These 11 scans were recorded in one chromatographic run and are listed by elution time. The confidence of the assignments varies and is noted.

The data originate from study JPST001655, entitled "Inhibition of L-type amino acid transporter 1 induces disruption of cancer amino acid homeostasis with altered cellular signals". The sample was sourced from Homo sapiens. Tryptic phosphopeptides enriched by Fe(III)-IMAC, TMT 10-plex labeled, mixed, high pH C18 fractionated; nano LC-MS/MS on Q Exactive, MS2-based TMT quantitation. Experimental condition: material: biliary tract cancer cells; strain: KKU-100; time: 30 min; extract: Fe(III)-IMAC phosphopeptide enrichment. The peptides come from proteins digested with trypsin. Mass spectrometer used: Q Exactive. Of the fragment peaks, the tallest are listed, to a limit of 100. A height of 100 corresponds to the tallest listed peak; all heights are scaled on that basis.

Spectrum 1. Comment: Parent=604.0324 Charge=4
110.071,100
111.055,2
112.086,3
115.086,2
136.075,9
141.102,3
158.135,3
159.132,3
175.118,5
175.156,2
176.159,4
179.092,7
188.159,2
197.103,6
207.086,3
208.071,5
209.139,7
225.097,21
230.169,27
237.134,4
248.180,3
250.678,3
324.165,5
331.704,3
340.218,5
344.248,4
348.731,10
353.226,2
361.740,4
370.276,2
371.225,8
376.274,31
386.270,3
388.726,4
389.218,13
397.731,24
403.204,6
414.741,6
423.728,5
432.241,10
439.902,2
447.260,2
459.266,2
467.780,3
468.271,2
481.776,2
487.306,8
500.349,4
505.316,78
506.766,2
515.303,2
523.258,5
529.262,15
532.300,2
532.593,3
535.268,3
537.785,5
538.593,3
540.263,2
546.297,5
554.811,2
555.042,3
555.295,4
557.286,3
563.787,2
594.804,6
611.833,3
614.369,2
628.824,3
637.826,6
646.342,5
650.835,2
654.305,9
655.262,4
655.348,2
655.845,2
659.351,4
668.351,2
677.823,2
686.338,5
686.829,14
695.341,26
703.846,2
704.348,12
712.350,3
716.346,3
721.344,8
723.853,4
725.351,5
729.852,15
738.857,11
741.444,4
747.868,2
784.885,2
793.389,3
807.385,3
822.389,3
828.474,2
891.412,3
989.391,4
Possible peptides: {"(+229.16)-RRHDS(+79.97)VENS(+79.97)DSHVEK(+229.16)": "favoured, 80%", "(+229.16)-RRHDS(+79.97)VENSDS(+79.97)HVEK(+229.16)": "outside chance, 20%"}
Positional isomers that this scan does not fully resolve.
Source protein: Ubiquitin carboxyl-terminal hydrolase 42 (USP42, Q9H9J4)
Interpreted peaks for the leading candidate: {"imm. H": 110.07, "imm. R-NH3": 112.09, "int. SH-CO": 197.10, "int. SH-H2O": 207.09, "int. HV-CO": 209.14, "int. SH": 225.10, "cleaved tag": 230.17, "int. HV": 237.13, "int. SHV": 324.17, "b3-NH3++": 331.70, "b3++": 340.22, "y4++": 371.23, "y1": 376.27, "b1": 386.27, "b4-H2O++": 388.73, "b4-NH3++": 389.22, "b4++": 397.73, "y5++": 414.74, "b5-H3PO4++": 432.24, "b6-H3PO4++": 481.78, "y2-H2O": 487.31, "y2": 505.32, "y7-H3PO4++": 506.77, "b7-H3PO4++": 546.30, "y8-H3PO4++": 563.79, "y4": 741.44, "y5": 828.47}

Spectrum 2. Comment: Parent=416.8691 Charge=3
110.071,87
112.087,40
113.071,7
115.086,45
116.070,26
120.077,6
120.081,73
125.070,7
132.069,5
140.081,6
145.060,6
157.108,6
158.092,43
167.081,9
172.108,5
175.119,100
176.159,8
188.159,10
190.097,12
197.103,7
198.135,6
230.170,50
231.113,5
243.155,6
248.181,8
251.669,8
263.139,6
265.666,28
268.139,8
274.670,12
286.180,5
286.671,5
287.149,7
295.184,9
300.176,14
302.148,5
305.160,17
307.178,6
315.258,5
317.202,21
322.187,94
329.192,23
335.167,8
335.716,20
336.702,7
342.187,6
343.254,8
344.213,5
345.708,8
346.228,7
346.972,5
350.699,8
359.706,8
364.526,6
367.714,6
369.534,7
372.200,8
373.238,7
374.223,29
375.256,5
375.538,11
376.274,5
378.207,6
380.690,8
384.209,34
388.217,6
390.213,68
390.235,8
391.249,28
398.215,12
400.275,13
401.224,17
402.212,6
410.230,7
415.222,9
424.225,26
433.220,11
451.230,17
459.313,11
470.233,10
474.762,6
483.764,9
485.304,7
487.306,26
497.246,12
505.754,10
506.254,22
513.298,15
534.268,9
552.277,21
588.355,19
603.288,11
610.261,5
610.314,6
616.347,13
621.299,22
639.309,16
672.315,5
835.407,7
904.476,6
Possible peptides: {"(+229.16)-SGRS(+79.97)TEFR": "probable, 95%"}
PTMs: a TMT 6/10/11-plex tag on the N-terminus and phosphorylation on S4
Precursor error: -0.6 ppm
Source protein: Proliferation marker protein Ki-67 (MKI67, P46013)
Interpreted peaks: {"imm. R-NH3": 112.09, "imm. F": 120.08, "y1-H2O": 157.11, "y1-NH3": 158.09, "y1": 175.12, "cleaved tag": 230.17, "b3++": 265.67, "b4-H3PO4++": 300.18, "y2-NH3": 305.16, "b1": 317.20, "y2": 322.19, "a2": 346.23, "b5-H3PO4++": 350.70, "b2": 374.22, "p-H3PO4+++": 384.21, "b6-H3PO4++": 415.22, "y3-H2O": 433.22, "y3": 451.23, "b3-NH3": 513.30, "y4-H2O": 534.27, "y4": 552.28, "y5-H3PO4": 621.30}

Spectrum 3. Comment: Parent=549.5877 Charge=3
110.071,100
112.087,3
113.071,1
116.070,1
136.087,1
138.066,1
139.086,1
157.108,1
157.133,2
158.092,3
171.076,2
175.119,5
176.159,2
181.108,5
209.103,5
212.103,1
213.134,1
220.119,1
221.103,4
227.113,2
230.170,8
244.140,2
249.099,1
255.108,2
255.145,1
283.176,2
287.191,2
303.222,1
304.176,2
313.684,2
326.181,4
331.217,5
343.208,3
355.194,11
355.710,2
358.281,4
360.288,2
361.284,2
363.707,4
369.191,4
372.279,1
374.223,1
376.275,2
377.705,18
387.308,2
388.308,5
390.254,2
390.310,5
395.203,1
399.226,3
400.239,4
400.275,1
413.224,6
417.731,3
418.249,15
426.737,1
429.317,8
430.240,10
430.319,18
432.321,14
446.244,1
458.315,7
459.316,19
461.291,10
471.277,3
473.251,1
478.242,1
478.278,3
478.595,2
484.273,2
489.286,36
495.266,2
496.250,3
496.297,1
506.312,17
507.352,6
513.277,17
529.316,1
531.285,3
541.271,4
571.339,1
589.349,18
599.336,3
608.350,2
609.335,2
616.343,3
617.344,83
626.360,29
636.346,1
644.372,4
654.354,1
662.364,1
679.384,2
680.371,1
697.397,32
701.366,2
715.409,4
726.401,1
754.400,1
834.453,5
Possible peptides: {"(+229.16)-TSAQHALT(+79.97)SVS(+79.97)R": "probable, 90%", "(+229.16)-TSAQHALT(+79.97)S(+79.97)VSR": "outside chance, 5%"}
Positional isomers that this scan does not fully resolve.
PTMs: a TMT 6/10/11-plex tag on the N-terminus, phosphorylation on T8 and phosphorylation on S11
Precursor error: -1.0 ppm
Source protein: C-X-C chemokine receptor type 4 (CXCR4, P61073)
Interpreted peaks for the leading candidate: {"imm. H": 110.07, "imm. R-NH3": 112.09, "y1-H2O": 157.11, "y1-NH3": 158.09, "y1": 175.12, "int. HA-CO": 181.11, "int. HA": 209.10, "cleaved tag": 230.17, "y2-H3PO4": 244.14, "a1": 303.22, "b1": 331.22, "y3-H3PO4": 343.21, "b5-NH3++": 369.19, "b5++": 377.71, "a2": 390.25, "b2-H2O": 400.24, "b6++": 413.22, "b2": 418.25, "y4-H3PO4": 430.24, "a3": 461.29, "b3-H2O": 471.28, "b3": 489.29, "a4": 589.35, "b4-H2O": 599.34, "b4": 617.34, "b5": 754.40}

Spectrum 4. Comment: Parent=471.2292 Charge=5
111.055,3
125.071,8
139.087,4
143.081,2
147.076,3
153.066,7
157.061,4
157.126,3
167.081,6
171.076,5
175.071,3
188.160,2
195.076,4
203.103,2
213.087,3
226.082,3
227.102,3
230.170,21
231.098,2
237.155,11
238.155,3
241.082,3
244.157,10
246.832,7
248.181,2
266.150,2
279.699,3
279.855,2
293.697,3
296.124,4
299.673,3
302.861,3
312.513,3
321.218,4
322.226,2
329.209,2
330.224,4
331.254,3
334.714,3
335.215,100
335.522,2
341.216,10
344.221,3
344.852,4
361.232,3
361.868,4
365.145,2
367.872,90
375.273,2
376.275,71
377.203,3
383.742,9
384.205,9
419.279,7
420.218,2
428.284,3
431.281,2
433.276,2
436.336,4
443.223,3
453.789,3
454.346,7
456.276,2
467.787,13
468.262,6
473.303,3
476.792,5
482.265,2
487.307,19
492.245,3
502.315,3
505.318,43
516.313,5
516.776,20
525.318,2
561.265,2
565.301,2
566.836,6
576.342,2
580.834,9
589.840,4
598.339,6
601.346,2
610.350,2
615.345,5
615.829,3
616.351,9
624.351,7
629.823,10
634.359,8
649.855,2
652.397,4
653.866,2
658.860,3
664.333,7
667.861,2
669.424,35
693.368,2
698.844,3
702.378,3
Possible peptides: {"(+229.16)-SRLT(+79.97)PVS(+79.97)PESSSTEEK(+229.16)": "favoured, 80%", "(+229.16)-SRLT(+79.97)PVSPESS(+79.97)STEEK(+229.16)": "outside chance, 5%", "(+229.16)-SRLT(+79.97)PVSPES(+79.97)SSTEEK(+229.16)": "outside chance, 5%"}
Positional isomers that this scan does not fully resolve.
Source protein: Sequestosome-1 (SQSTM1, Q13501)
Interpreted peaks for the leading candidate: {"int. SS-CO": 147.08, "int. SS-H2O": 157.06, "int. SS": 175.07, "int. TE-CO": 203.10, "int. TE-H2O": 213.09, "int. PE": 227.10, "cleaved tag": 230.17, "int. TE": 231.10, "b2++": 237.16, "y2-H2O++": 244.16, "b3++": 293.70, "b4-H3PO4++": 335.22, "y1": 376.28, "b5-H3PO4++": 383.74, "b4++": 384.21, "b6-H3PO4++": 433.28, "b2-NH3": 456.28, "b2": 473.30, "b6++": 482.27, "y2-H2O": 487.31, "y2": 505.32, "b7-H3PO4++": 516.78, "b8-H3PO4++": 565.30, "y3-H2O": 616.35, "b9-H3PO4++": 629.82, "y3": 634.36, "b4-H3PO4": 669.42}

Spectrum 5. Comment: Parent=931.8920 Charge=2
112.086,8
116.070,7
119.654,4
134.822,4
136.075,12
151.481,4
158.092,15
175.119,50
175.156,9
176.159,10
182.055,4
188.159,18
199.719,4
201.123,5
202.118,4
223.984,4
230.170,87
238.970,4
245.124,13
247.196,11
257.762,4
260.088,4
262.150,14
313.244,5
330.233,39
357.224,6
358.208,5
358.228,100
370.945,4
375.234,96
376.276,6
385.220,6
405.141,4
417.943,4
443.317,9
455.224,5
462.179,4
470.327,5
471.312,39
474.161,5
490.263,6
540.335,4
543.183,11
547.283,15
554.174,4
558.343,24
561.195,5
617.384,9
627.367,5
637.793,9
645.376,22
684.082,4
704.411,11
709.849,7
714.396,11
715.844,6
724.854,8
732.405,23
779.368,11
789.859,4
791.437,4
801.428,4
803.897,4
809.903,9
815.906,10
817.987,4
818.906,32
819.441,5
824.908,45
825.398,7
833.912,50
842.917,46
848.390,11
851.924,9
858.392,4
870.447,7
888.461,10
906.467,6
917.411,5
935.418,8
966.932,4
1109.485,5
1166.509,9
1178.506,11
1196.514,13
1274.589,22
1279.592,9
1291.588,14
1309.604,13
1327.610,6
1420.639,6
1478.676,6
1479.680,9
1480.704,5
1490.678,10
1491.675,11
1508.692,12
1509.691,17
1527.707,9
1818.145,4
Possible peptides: {"(+229.16)-QLSSSSS(+79.97)YS(+79.97)GDISR": "uncertain, 55%", "(+229.16)-QLSSSSSY(+79.97)S(+79.97)GDISR": "outside chance, 35%"}
Positional isomers that this scan does not fully resolve.
Source protein: Multidrug resistance-associated protein 1 (ABCC1, P33527)
Interpreted peaks for the leading candidate: {"imm. R-NH3": 112.09, "imm. Y": 136.08, "y1-NH3": 158.09, "y1": 175.12, "int. LS": 201.12, "cleaved tag": 230.17, "y2-NH3": 245.12, "y2": 262.15, "a1": 330.23, "y3-H2O": 357.22, "y3-NH3": 358.21, "b1": 358.23, "y3": 375.23, "a2": 443.32, "b2": 471.31, "y4": 490.26, "b3-H2O": 540.34, "y5": 547.28, "b3": 558.34, "a4": 617.38, "b4-H2O": 627.37, "b4": 645.38, "a5": 704.41, "b5-H2O": 714.40, "b5": 732.41, "y7-H3PO4": 779.37, "b6-H2O": 801.43, "b6": 819.44, "b7-H3PO4": 888.46}

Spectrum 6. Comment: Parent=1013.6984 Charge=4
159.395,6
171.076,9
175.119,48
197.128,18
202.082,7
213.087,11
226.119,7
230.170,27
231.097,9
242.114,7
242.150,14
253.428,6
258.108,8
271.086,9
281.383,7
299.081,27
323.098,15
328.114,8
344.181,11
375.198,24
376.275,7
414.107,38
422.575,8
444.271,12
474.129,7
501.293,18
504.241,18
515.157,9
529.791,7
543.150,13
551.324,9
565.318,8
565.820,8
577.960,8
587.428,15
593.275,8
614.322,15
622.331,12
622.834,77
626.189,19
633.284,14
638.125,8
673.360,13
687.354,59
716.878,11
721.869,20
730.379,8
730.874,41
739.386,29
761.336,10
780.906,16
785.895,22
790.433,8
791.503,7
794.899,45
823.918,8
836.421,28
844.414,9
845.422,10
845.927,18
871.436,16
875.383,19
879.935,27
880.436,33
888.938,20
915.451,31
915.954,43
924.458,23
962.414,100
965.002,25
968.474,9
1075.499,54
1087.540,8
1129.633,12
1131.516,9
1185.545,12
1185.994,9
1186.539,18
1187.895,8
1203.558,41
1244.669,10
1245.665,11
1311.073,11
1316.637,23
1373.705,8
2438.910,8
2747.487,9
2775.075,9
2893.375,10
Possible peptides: {"(+229.16)-K(+229.16)GNENQDESQTSASSC(+57.02)DET(+79.97)EIQISNQEEAER": "outside chance, 25%", "(+229.16)-K(+229.16)GNENQDESQTSASS(+79.97)C(+57.02)DETEIQISNQEEAER": "outside chance, 25%", "(+229.16)-K(+229.16)GNENQDESQTSAS(+79.97)SC(+57.02)DETEIQISNQEEAER": "outside chance, 20%", "(+229.16)-K(+229.16)GNENQDES(+79.97)QTSASSC(+57.02)DETEIQISNQEEAER": "outside chance, 10%", "something unlisted": "outside chance, 20%"}
Positional isomers that this scan does not fully resolve.
Source protein: Nucleolar and spindle-associated protein 1 (NUSAP1, Q9BXS6)
Interpreted peaks for the leading candidate: {"y1": 175.12, "int. SN": 202.08, "cleaved tag": 230.17, "int. IQ": 242.15, "int. QE": 258.11, "y3": 375.20, "b4++": 444.27, "b5++": 501.29, "y4": 504.24, "b6++": 565.32, "b6++ 13C": 565.82, "b1": 587.43, "y10-H2O++": 593.28, "b7-NH3++": 614.32, "b7++": 622.83, "y5": 633.28, "b8++": 687.35, "b9-H2O++": 721.87, "b9++": 730.87, "y6": 761.34, "b10-H2O++": 785.90, "b10++": 794.90, "b11-H2O++": 836.42, "b11++": 845.42, "b11++ 13C": 845.93, "y7": 875.38, "b12-H2O++": 879.94, "b12-NH3++": 880.44, "b12++": 888.94, "b13-H2O++": 915.45, "b13-NH3++": 915.95, "b13++": 924.46, "y8": 962.41, "y9": 1075.50, "b6": 1129.63, "y10-H2O": 1185.55, "y10-NH3": 1186.54, "y10": 1203.56, "b7": 1244.67, "b7 13C": 1245.67, "y11": 1316.64, "b8": 1373.71}

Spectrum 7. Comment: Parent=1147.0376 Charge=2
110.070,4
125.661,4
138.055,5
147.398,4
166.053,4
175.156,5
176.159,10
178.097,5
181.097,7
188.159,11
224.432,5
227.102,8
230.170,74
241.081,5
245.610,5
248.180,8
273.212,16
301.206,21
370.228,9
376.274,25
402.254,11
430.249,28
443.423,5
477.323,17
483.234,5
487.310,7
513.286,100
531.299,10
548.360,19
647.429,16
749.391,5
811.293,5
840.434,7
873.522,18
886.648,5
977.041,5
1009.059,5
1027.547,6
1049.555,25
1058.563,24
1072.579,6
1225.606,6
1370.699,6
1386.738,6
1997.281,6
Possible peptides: {"(+229.16)-AET(+79.97)PTES(+79.97)VSEPEVATK(+229.16)": "outside chance, 35%", "(+229.16)-AETPT(+79.97)ES(+79.97)VSEPEVATK(+229.16)": "outside chance, 25%", "(+229.16)-AET(+79.97)PTESVS(+79.97)EPEVATK(+229.16)": "outside chance, 20%", "(+229.16)-AETPT(+79.97)ESVS(+79.97)EPEVATK(+229.16)": "outside chance, 15%"}
Positional isomers that this scan does not fully resolve.
Source protein: DNA ligase 1 (LIG1, P18858)
Interpreted peaks for the leading candidate: {"int. EP": 227.10, "cleaved tag": 230.17, "a1": 273.21, "b1": 301.21, "y1": 376.27, "a2": 402.25, "b2": 430.25, "y2": 477.32, "b3-H3PO4": 513.29, "y3": 548.36, "y4": 647.43, "b6-H3PO4": 840.43, "y6": 873.52, "y8-NH3": 1072.58, "y11-H3PO4": 1386.74}

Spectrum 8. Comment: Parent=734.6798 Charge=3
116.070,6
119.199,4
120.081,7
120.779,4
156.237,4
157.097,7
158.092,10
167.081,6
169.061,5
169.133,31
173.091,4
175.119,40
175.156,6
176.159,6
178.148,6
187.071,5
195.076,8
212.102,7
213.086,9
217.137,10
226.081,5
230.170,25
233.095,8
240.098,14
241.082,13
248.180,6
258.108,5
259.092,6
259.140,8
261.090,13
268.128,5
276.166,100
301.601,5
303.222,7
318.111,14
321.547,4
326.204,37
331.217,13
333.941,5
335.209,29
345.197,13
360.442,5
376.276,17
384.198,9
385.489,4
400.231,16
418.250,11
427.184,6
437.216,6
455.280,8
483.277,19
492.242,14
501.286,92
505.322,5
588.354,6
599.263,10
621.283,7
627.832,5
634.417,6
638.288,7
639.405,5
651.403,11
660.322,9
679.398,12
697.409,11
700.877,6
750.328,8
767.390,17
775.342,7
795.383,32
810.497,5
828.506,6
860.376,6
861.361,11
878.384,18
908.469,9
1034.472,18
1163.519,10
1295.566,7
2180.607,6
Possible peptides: {"(+229.16)-TST(+79.97)PVIMEGVQEETDTR": "probable, 95%"}
PTMs: a TMT 6/10/11-plex tag on the N-terminus and phosphorylation on T3
Precursor error: +2.3 ppm
Source protein: Biorientation of chromosomes in cell division protein 1-like 1 (BOD1L1, Q8NFC6)
Interpreted peaks: {"int. GV": 157.10, "y1-NH3": 158.09, "int. EG-H2O": 169.06, "y1": 175.12, "int. EG": 187.07, "cleaved tag": 230.17, "int. ME-CO": 233.10, "int. QE-H2O": 240.10, "int. EE-H2O": 241.08, "int. QE": 258.11, "int. EE": 259.09, "y2-NH3": 259.14, "int. ME": 261.09, "y2": 276.17, "a1": 303.22, "int. MEG": 318.11, "b1": 331.22, "b2": 418.25, "y4": 492.24, "b3-H3PO4": 501.29, "b3": 599.26, "y5": 621.28, "b5-H3PO4": 697.41, "y6": 750.33, "a5": 767.39, "b5": 795.38, "b6-H3PO4": 810.50, "y7-H2O": 860.38, "y7-NH3": 861.36, "y7": 878.38, "b6": 908.47, "y9": 1034.47, "y10": 1163.52}

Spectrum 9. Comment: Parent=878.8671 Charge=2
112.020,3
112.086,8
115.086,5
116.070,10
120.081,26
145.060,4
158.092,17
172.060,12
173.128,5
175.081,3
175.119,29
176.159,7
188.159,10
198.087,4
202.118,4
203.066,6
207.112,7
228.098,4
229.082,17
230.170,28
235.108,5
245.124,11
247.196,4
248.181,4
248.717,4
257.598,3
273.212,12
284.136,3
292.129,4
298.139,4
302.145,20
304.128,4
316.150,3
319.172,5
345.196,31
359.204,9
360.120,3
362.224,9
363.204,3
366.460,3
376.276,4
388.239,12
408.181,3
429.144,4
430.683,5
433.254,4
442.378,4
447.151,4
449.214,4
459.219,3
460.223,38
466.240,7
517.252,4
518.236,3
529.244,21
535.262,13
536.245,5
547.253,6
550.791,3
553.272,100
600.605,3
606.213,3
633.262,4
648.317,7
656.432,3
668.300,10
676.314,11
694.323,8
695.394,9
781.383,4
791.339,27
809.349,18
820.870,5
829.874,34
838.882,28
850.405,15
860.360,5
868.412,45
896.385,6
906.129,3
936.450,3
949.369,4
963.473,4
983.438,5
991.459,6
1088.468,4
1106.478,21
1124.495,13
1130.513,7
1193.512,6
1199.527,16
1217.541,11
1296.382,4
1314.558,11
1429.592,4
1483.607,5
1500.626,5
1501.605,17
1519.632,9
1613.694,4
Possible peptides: {"(+229.16)-DDS(+79.97)FDSLDSFGSR": "favoured, 80%", "(+229.16)-DDSFDS(+79.97)LDSFGSR": "outside chance, 15%"}
Positional isomers that this scan does not fully resolve.
Source protein: LIM and calponin homology domains-containing protein 1 (LIMCH1, Q9UPQ0)
Interpreted peaks for the leading candidate: {"imm. R-NH3": 112.09, "imm. F": 120.08, "int. GS": 145.06, "y1-NH3": 158.09, "y1": 175.12, "int. DS": 203.07, "int. SF-CO": 207.11, "cleaved tag": 230.17, "int. SF": 235.11, "y2-NH3": 245.12, "int. SFG": 292.13, "int. DSL-H2O": 298.14, "y3-NH3": 302.15, "int. DSL": 316.15, "y3": 319.17, "b1": 345.20, "y4-NH3": 449.21, "b2": 460.22, "y4": 466.24, "b3-H3PO4": 529.24, "y5-H2O": 535.26, "y5-NH3": 536.25, "y5": 553.27, "y6": 668.30, "b4-H3PO4": 676.31, "y7": 781.38, "b5-H3PO4": 791.34, "p-H3PO4++": 829.87, "y8-H2O": 850.41, "y8": 868.41, "y9": 983.44, "b7-H3PO4": 991.46, "b8-H3PO4": 1106.48, "y10": 1130.51, "b9-H3PO4": 1193.51, "y11-H3PO4": 1199.53, "y12-H3PO4": 1314.56}

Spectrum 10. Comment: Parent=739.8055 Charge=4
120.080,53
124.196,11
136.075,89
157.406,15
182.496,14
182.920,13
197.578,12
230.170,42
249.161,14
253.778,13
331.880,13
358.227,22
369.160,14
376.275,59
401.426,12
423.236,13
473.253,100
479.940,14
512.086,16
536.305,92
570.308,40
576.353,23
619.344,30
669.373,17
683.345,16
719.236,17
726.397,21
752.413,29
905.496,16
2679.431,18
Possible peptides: {"(+229.16)-QDPVT(+79.97)YIS(+79.97)ETDEEDDFM(+15.99)C(+57.02)K(+229.16)": "outside chance, 25%", "(+229.16)-QDPVT(+79.97)Y(+79.97)ISETDEEDDFM(+15.99)C(+57.02)K(+229.16)": "outside chance, 15%", "(+229.16)-QDPVT(+79.97)YISET(+79.97)DEEDDFM(+15.99)C(+57.02)K(+229.16)": "outside chance, 15%", "(+229.16)-QDPVTY(+79.97)IS(+79.97)ETDEEDDFM(+15.99)C(+57.02)K(+229.16)": "outside chance, 15%", "something unlisted": "outside chance, 30%"}
Positional isomers that this scan does not fully resolve.
Interpreted peaks for the leading candidate: {"imm. F": 120.08, "imm. Y": 136.08, "cleaved tag": 230.17, "b1": 358.23, "y1": 376.28, "b2": 473.25, "y2": 536.31, "b3": 570.31, "y3-CH4SO": 619.34, "b4": 669.37, "y3": 683.35, "b5-H3PO4": 752.41}

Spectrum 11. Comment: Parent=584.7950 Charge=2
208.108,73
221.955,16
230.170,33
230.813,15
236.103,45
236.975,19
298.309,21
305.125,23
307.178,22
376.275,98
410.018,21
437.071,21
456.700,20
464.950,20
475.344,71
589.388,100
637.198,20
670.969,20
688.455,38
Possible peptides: {"(+42.01)-SSS(+79.97)PVNVK(+229.16)": "favoured, 75%", "(+42.01)-SS(+79.97)SPVNVK(+229.16)": "outside chance, 15%", "(+42.01)-S(+79.97)SSPVNVK(+229.16)": "outside chance, 5%"}
Positional isomers that this scan does not fully resolve.
Source protein: Heterogeneous nuclear ribonucleoprotein U (HNRNPU, Q00839)
Interpreted peaks for the leading candidate: {"cleaved tag": 230.17, "y1": 376.28, "y2": 475.34, "y3": 589.39, "y4": 688.46}